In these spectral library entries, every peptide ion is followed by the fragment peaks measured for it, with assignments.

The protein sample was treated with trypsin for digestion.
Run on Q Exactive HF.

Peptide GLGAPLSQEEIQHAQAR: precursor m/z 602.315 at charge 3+
[
120.081 (76)
127.087 (13)
129.066 (8)
129.102 (94)
130.049 (10)
130.065 (25)
130.085 (11)
136.076 (100)
141.102 (9)
141.919 (8)
143.118 (72) [a2]
147.112 (18)
155.081 (11)
156.076 (19)
157.132 (9)
159.077 (9)
159.091 (20)
169.097 (16)
169.133 (22)
171.113 (76) [b2]
175.118 (31) [y1]
177.102 (13)
180.102 (27)
183.149 (62)
186.086 (13)
188.103 (10)
193.099 (9)
195.088 (9)
197.128 (23)
198.088 (12)
199.107 (13)
201.087 (12)
201.123 (10)
211.143 (25)
212.105 (9)
213.086 (10)
216.031 (23)
216.098 (19)
226.118 (12) [int GAP]
226.154 (17)
228.134 (72) [b3]
234.122 (43)
237.123 (16)
239.103 (11)
244.165 (32)
245.092 (15)
246.153 (9) [y2]
260.104 (12)
262.119 (42)
271.176 (24)
286.143 (8)
301.117 (10)
319.139 (27)
332.162 (10)
346.146 (10)
374.213 (12) [y3]
387.194 (8)
401.703 (13)
445.252 (26) [y4]
471.283 (9)
543.232 (9)
582.307 (33) [y5]
710.366 (23) [y6]
744.431 (11)
771.397 (23) [b15-H2O^2]
802.403 (42)
803.395 (16)
823.441 (14) [y7]
824.446 (14) [y7 iso1]
941.505 (18)
944.516 (18)
952.495 (17) [y8]
953.471 (15)
1081.542 (17) [y9]
1296.620 (12) [y11]
1297.594 (13)
]
Estimated probability: 99%

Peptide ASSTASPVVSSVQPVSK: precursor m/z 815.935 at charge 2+
[
120.081 (9)
129.066 (12)
129.102 (58) [y1-H2O]
131.081 (6) [a2]
136.064 (9)
136.075 (49)
143.082 (7)
147.112 (10) [y1]
155.081 (14)
157.096 (9)
159.076 (26) [b2]
169.097 (6)
169.133 (36)
171.077 (15)
173.092 (12)
173.129 (6)
175.118 (20)
183.075 (7)
185.092 (14)
186.088 (7)
187.108 (8)
197.128 (40)
199.107 (7)
200.103 (7)
201.123 (7)
202.086 (6)
210.087 (11)
212.102 (20)
216.097 (6)
216.134 (12) [y2-H2O]
221.103 (7)
224.102 (9)
226.118 (16)
228.097 (15) [b3-H2O]
228.134 (8)
230.113 (9)
234.144 (36) [y2]
240.097 (17)
240.132 (10)
242.113 (25) [int STA-H2O]
244.127 (9)
244.166 (8)
246.123 (7)
247.107 (13)
249.097 (12)
254.114 (6)
256.127 (8) [int ASP]
257.124 (7)
258.108 (16)
260.124 (11) [int STA]
266.152 (7)
284.126 (12)
284.161 (16) [int SPV]
293.123 (10)
296.197 (22) [int PVV]
297.118 (8)
299.133 (12)
300.155 (7)
311.134 (32)
313.151 (7)
315.167 (8) [int SVQ]
325.186 (7) [int VQP]
329.145 (33) [b4-H2O]
337.150 (8)
355.159 (8)
364.161 (8)
365.223 (6)
373.172 (7)
380.155 (17)
382.171 (16)
383.228 (17) [int SPVV]
398.167 (11)
400.183 (8) [b5-H2O]
402.199 (12) [int SSVQ]
430.267 (100) [y4]
451.195 (11)
452.248 (16)
469.205 (9)
470.263 (12) [int PVVSS]
540.311 (12) [y5-H2O]
541.301 (32) [y5-NH3]
545.277 (12)
551.320 (15)
558.322 (17) [y5]
586.353 (7)
598.318 (8)
657.393 (6) [y6]
661.290 (7)
697.388 (21)
707.329 (6)
708.330 (11)
742.159 (6)
744.422 (8) [y7]
784.432 (8)
831.462 (34) [y8]
930.522 (22) [y9]
1033.465 (7)
1126.646 (51) [y11]
1213.675 (13) [y12]
1274.612 (7)
]
Estimated probability: 99%

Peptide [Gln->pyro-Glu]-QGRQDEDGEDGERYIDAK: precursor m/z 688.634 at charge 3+
[
120.081 (4)
126.055 (3)
129.102 (100) [y1-H2O]
130.086 (20) [y1-NH3]
136.062 (4)
136.076 (10) [Imm-Y]
141.102 (3)
143.117 (4)
147.112 (26) [y1]
152.056 (3)
155.081 (3)
155.118 (2)
157.097 (2)
158.092 (3)
159.077 (3)
159.090 (2)
173.091 (4)
173.128 (4)
175.119 (35)
183.113 (3)
187.071 (3)
187.108 (2)
199.181 (2)
200.138 (8) [y2-H2O]
201.122 (9) [y2-NH3]
212.140 (2)
216.290 (4)
217.082 (3)
218.150 (42) [y2]
221.102 (2)
226.118 (4)
226.154 (4)
229.118 (3)
230.079 (3)
230.149 (7)
240.135 (3)
244.131 (2)
244.164 (3)
249.160 (2)
273.119 (3)
274.503 (2)
286.140 (9)
290.146 (3)
301.185 (3)
302.099 (3) [int EDG]
308.133 (2) [b3-NH3]
309.120 (3)
325.161 (5) [b3]
326.150 (2)
327.131 (3)
333.177 (4) [y3]
343.169 (2) [int GER]
361.199 (2)
386.204 (4)
403.230 (20)
415.231 (4)
442.156 (4)
476.227 (2)
501.232 (3)
521.312 (4)
528.310 (3)
545.311 (2)
548.283 (4) [int RYID]
568.247 (15) [b5]
575.264 (3)
591.318 (3) [y5-H2O]
610.322 (2)
646.353 (3)
653.325 (3)
662.371 (3)
669.302 (2)
671.334 (7)
674.344 (6)
679.338 (3)
697.281 (4) [b6]
728.290 (4) [b13^2]
734.343 (16)
740.323 (2)
748.374 (2)
802.439 (4)
803.439 (5)
805.395 (3)
812.316 (19) [b7]
815.456 (4)
842.393 (2)
849.364 (4)
852.368 (4)
869.331 (6) [b8]
887.882 (4)
895.495 (4)
912.515 (20)
913.513 (41)
923.873 (17) [b16^2]
984.485 (3)
998.375 (4) [b9]
1031.543 (4)
1035.438 (8)
1113.411 (11) [b10]
1114.396 (5)
1589.130 (2)
]
Estimated probability: 99%

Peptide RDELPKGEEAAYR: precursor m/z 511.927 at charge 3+
[
120.081 (12)
125.071 (8)
127.087 (4)
129.066 (5)
129.102 (100)
130.050 (5)
130.086 (8)
131.082 (4)
136.076 (49) [Imm-Y]
141.102 (5)
145.097 (5)
147.113 (5)
153.065 (4)
155.081 (7)
156.077 (12)
158.092 (6) [y1-NH3]
159.076 (9)
159.091 (5)
167.080 (4)
169.098 (4)
169.133 (5)
171.113 (4)
173.128 (6)
175.119 (24) [y1]
181.060 (4)
182.081 (7)
183.149 (11)
184.107 (5)
185.056 (4)
185.093 (5)
187.070 (5)
195.075 (24)
195.113 (4)
197.128 (5)
199.071 (4)
201.087 (8)
201.123 (7)
209.092 (8)
211.144 (12)
213.087 (4)
213.124 (5)
215.138 (4)
217.043 (7)
217.081 (12)
221.104 (5)
223.108 (5)
223.156 (4)
225.099 (6)
226.118 (13)
226.156 (15)
239.103 (4)
240.134 (8)
244.094 (4)
244.129 (13)
244.166 (5)
245.076 (13)
251.102 (4)
251.148 (4)
252.098 (5)
258.110 (4)
258.142 (5)
259.103 (7)
272.134 (5) [b2]
272.172 (5)
282.181 (7)
283.140 (5)
302.831 (6)
321.157 (7) [y2-NH3]
338.183 (4) [y2]
355.161 (6)
361.198 (6) [b6-H2O^2]
373.178 (11) [a3]
378.179 (5)
383.159 (4)
401.176 (23) [b3]
417.246 (4)
418.182 (6)
446.178 (5)
447.241 (4)
458.255 (5)
464.251 (4)
473.238 (6)
476.234 (4)
480.256 (9) [y4]
486.265 (10) [a4]
514.260 (32) [b4]
525.294 (4)
526.309 (5)
540.117 (4)
568.356 (11)
609.300 (9) [y5]
628.336 (5)
646.301 (6)
655.387 (6)
726.423 (9)
763.407 (4)
795.359 (17) [y7]
797.462 (11)
910.537 (5)
1007.592 (15)
]
Estimated probability: 99%